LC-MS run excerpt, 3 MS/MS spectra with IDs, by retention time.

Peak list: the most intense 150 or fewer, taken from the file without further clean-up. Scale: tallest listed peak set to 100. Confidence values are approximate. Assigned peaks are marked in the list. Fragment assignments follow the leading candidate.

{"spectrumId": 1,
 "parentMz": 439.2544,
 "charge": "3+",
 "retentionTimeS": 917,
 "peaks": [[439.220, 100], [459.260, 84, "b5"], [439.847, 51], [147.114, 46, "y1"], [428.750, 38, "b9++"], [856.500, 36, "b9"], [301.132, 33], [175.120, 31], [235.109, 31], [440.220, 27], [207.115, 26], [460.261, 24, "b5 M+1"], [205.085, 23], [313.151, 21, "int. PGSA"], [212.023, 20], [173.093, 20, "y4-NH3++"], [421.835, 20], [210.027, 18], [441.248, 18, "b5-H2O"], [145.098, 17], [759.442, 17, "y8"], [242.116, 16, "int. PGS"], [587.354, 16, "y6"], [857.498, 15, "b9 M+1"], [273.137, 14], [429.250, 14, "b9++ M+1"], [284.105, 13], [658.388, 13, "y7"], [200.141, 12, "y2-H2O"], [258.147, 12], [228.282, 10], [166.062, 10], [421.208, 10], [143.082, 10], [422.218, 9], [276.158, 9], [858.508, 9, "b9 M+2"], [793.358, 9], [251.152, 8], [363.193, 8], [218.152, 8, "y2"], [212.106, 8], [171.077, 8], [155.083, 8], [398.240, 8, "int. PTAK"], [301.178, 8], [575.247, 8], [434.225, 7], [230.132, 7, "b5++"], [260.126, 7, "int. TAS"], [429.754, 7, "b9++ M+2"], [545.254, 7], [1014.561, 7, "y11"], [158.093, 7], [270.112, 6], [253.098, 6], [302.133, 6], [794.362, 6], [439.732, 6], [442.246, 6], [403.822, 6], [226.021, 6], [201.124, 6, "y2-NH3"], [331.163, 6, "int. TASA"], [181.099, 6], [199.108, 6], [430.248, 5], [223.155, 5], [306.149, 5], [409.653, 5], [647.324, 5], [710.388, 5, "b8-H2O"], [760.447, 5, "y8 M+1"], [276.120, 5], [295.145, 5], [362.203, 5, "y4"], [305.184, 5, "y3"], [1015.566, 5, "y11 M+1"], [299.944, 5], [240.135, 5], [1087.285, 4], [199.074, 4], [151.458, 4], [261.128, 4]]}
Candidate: KTASAPTAKPGSAK via the M+1 peak
Reliability: confident
Other possibilities: nothing close
Mods: none
Monoisotopic mass: 1313.7303 Da
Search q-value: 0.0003
Residues whose order the peaks leave open: K1-A3, S4-A5

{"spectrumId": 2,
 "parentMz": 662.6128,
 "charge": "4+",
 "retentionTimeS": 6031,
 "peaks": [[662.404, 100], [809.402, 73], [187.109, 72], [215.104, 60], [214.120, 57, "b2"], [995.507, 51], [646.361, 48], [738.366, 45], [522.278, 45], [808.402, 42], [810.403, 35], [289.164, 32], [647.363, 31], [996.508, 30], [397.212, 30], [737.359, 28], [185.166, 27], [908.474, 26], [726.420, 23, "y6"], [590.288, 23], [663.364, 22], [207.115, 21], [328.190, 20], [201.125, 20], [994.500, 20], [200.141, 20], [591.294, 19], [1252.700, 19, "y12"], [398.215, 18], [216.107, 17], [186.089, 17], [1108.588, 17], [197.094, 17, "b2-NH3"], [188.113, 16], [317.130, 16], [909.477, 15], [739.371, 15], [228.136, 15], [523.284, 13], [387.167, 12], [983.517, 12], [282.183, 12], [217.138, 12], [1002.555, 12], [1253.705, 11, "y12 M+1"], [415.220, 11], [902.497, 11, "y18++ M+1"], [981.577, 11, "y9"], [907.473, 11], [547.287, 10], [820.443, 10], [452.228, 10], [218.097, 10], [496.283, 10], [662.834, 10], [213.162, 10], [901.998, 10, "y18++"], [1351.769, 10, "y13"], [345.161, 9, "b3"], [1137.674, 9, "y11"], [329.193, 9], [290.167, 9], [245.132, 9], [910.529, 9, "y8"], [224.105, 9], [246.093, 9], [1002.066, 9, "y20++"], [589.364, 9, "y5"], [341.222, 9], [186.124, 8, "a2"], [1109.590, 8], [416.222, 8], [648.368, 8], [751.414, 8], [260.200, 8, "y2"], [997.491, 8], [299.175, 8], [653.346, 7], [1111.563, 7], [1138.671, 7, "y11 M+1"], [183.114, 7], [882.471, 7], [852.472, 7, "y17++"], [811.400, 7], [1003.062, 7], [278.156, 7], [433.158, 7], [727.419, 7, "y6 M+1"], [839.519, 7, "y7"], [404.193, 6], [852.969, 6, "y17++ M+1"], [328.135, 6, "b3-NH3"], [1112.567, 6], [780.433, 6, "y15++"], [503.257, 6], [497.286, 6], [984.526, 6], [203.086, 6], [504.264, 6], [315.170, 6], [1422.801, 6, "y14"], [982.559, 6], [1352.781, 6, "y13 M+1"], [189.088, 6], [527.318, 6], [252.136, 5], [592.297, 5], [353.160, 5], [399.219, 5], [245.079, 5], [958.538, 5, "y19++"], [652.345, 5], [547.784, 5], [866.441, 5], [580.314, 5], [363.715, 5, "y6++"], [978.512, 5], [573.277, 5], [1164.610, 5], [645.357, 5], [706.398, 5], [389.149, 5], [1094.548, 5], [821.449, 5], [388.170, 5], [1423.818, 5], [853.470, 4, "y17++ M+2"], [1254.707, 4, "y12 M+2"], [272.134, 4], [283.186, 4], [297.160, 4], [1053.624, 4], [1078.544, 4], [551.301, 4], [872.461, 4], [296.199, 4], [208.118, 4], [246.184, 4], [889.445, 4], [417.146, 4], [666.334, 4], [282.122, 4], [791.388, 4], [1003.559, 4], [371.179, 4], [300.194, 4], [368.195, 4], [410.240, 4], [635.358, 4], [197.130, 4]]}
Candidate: VNMANLSIVGSHAVN[Deamidated]GVAAIHSEILK via the M+2 peak
Reliability: probable
Other possibilities: nothing close
Mods: deamidation on N15
Monoisotopic mass: 2644.4007 Da
Residues whose order the peaks leave open: V1-N2, A4-L6, G10-S11, G16-V17, S22-I24, L25-K26

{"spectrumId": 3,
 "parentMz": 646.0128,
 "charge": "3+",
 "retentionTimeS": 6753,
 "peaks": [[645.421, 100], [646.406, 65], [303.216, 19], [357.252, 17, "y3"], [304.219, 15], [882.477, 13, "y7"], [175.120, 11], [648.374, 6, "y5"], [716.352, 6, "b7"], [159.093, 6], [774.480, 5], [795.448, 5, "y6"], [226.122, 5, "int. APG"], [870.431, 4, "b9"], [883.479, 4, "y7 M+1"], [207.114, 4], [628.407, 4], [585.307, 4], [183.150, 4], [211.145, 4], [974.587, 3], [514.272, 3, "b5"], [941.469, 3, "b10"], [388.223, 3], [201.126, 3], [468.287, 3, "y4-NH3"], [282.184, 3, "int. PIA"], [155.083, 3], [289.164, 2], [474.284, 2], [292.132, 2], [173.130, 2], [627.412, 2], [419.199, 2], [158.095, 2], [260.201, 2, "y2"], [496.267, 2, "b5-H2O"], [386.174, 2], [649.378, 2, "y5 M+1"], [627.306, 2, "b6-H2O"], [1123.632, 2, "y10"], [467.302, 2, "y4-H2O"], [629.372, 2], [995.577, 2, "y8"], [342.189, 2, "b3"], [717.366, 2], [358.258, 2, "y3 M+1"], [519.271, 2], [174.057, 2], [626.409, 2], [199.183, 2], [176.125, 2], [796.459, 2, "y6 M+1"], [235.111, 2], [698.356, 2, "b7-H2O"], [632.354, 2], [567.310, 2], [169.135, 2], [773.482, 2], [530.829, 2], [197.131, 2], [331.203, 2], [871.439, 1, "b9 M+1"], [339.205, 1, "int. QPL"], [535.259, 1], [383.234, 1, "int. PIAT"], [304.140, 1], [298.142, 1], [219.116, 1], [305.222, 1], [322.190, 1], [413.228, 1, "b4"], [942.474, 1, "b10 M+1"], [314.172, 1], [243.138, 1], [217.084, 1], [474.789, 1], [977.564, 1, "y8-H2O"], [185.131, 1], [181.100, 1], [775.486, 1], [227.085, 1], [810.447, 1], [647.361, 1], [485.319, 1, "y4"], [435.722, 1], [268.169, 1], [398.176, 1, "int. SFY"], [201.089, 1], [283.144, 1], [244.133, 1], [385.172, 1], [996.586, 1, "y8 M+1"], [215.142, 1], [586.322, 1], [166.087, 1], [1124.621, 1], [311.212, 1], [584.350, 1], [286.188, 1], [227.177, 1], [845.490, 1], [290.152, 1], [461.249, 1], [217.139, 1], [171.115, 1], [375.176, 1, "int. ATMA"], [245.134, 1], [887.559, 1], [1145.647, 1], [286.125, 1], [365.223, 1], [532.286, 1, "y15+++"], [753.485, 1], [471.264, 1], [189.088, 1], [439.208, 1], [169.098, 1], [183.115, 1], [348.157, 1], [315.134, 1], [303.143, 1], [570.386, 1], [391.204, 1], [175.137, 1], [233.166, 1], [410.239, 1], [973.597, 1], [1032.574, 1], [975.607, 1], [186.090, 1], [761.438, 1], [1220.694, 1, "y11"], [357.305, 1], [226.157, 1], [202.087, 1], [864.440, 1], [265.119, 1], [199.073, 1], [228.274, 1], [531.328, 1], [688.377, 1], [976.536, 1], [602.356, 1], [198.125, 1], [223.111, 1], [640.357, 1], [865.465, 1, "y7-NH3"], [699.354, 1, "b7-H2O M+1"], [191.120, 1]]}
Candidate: MPIATMAPGALSFYQPLK
Reliability: confident
Other possibilities: nothing close
Mods: none
Monoisotopic mass: 1934.9998 Da
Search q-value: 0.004
Termini: one end was not made by the enzyme
Residues whose order the peaks leave open: M1-I3, M6-A7, L17-K18

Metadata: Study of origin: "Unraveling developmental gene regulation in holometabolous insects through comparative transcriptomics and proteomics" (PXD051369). The sample material stems from Bombyx mori. Conditions of this sample: material: whole animal; time: egg, freshly laid (white); stage: egg. The protein sample was treated with trypsin for digestion. Setup: Orbitrap Exploris 480, HCD.